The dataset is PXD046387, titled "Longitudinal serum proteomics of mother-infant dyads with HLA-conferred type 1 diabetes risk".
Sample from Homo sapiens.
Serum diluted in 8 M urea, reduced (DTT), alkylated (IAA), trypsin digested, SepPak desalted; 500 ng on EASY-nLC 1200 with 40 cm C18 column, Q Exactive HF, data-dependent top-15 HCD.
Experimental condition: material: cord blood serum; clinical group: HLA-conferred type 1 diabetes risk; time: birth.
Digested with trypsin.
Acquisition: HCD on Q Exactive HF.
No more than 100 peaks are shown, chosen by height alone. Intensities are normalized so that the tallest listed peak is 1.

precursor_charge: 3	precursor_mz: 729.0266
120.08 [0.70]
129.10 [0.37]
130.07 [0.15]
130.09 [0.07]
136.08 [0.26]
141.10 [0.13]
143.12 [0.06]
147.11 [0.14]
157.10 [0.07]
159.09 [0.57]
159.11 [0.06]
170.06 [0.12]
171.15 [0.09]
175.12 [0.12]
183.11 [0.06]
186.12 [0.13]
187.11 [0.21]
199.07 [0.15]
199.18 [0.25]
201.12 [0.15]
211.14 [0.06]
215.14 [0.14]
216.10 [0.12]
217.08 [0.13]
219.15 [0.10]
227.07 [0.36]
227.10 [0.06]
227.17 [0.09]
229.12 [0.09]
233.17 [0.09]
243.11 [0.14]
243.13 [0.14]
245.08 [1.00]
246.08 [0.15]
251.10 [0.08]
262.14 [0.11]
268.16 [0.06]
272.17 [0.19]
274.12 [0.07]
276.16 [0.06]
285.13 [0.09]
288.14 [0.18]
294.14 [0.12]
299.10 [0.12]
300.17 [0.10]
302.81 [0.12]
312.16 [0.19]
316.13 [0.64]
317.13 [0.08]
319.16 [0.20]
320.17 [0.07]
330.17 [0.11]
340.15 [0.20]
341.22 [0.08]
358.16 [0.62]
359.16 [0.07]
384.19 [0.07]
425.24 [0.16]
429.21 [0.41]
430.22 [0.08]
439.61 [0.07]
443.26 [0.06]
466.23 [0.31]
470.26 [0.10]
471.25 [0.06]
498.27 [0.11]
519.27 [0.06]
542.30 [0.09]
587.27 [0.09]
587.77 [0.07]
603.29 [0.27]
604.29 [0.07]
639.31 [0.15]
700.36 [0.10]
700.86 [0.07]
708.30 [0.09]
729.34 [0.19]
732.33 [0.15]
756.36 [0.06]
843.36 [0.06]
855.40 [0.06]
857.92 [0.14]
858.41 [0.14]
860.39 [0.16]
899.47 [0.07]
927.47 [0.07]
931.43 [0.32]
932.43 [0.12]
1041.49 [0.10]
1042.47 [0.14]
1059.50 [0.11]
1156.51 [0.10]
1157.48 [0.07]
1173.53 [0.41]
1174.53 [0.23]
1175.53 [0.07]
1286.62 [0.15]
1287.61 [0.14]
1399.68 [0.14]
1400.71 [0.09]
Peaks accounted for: 262.14 [y(2) +KD]; 319.16 [y(3) +G]; 466.23 [y(4) +F]; 603.29 [y(5) +H]; 732.33 [y(6) +E]; 860.39 [y(7) +Q]; 931.43 [y(8) +A]; 1059.50 [y(9) +Q]; 1173.53 [y(10) +N]; 587.27 [y(10)++]; 1286.62 [y(11) +L]; 1399.68 [y(12) +L]; 700.36 [y(12)++]; 857.92 [y(14)++ +WE]; 245.08 [b(2) +ED]; 358.16 [b(3) +L]; 471.25 [b(4) +I]; 843.36 [y(7)-NH3]; 1041.49 [y(9)-H2O]; 1042.47 [y(9)-NH3]; 1156.51 [y(10)-NH3]; 756.36 [y(13)-NH3++]; 227.07 [b(2)-H2O]; 340.15 [b(3)-H2O]; 639.31 [b(5)-H2O]; 217.08 [a(2)]; 330.17 [a(3)]; 186.12 [GK internal]; 199.18 [LI-CO internal]; 201.12 [DL-CO internal]; 215.14 [EL-CO internal]; 227.17 [LI internal]; 229.12 [DL internal]; 243.11 [NQ internal]; 243.13 [EL internal]; 272.17 [IW-CO internal]; 285.13 [HF internal]; 288.14 [WE-CO internal]; 300.17 [IW internal]; 316.13 [WE internal]; 341.22 [LLN internal]; 429.21 [IWE internal]; 542.30 [LIWE internal]; 120.08 [imm. F]; 159.09 [imm. W]; 246.08 [b(2) iso1]; 317.13 [WE internal iso1]; 359.16 [b(3) iso1]; 430.22 [IWE internal iso1]; 587.77 [y(10)++ iso1]; 604.29 [y(5) iso1]; 700.86 [y(12)++ iso1]; 858.41 [y(14)++ iso1]; 932.43 [y(8) iso1]; 1174.53 [y(10) iso1]; 1175.53 [y(10) iso2]; 1287.61 [y(11) iso1]
Rank 1: EDLIWELLNQAQEHFGKD
Conf.: confident, 99%
Chemical formula: C98H145N25O32 | Calculated mass: 2184.0487 Da | Precursor error: +4.2 ppm | Backbone bonds with an ion: 14 of 17 | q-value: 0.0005 | Protein match: Serotransferrin (TF, P02787) | Location: 279-296 | Taxon: Homo sapiens | Precursor neutral mass: 2184.058 Da | Residues whose order the peaks leave open: E1-D2, W5-E6, K17-D18